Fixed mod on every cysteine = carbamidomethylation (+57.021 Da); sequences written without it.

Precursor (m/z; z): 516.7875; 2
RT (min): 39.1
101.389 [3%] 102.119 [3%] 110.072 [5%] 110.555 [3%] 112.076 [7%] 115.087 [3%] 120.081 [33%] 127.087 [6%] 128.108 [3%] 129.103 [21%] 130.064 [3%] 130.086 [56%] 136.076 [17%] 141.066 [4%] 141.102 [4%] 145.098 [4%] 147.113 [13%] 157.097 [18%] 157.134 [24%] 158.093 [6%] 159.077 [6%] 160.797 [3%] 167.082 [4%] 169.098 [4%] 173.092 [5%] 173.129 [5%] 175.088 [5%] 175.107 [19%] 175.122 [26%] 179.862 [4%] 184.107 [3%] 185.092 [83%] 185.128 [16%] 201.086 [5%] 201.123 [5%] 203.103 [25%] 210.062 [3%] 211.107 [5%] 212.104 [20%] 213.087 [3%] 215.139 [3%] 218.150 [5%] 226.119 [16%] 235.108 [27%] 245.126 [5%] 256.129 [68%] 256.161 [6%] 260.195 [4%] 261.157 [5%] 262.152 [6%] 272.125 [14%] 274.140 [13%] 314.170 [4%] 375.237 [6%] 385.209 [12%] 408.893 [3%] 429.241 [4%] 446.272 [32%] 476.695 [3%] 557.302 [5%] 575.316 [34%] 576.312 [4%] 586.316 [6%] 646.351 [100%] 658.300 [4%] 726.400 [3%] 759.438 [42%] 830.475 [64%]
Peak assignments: {"y2 +SR": 262.152, "y3 +L": 375.237, "y4 +A": 446.272, "y5 +E": 575.316, "y6 +A": 646.351, "y7 +I": 759.438, "y8 +A": 830.475, "b2 +TT": 203.103, "b3 +A": 274.140, "y1-NH3": 158.093, "y2-NH3": 245.126, "y4-NH3": 429.241, "y5-H2O": 557.302, "b2-H2O": 185.092, "b3-H2O": 256.129, "a2": 175.107, "internal TA-CO": 145.098, "internal AI-CO": 157.134, "internal TA": 173.092, "internal LS-CO": 173.129, "internal AI": 185.128, "internal AE": 201.086, "internal LS": 201.123, "internal AEA": 272.125, "internal IAE": 314.170, "internal AIAE": 385.209}
Leading candidate: TTAIAEALSR
Estimated confidence: 99%
Modified residues: none
Chemical formula: C43H77N13O16
Monoisotopic mass: 1031.5611 Da
Precursor mass error: -0.7 ppm
Intensity explained: 61%
Cleavages seen: 7 of 9
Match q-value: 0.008
Species: Phaeodactylum tricornutum
Measured neutral mass: 1031.560 Da
Termini: one end was not made by the enzyme
Stretches of unproven order: S9-R10

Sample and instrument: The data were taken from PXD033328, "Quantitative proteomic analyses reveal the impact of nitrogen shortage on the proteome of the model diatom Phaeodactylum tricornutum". The sample was sourced from Phaeodactylum tricornutum. Conditions of this sample: strain: Pt1 CCMP2561; material: cells; time: 7 days. Peptides were generated by digestion with trypsin. For these measurements the instrument was Q Exactive HF and fragmentation was done by HCD.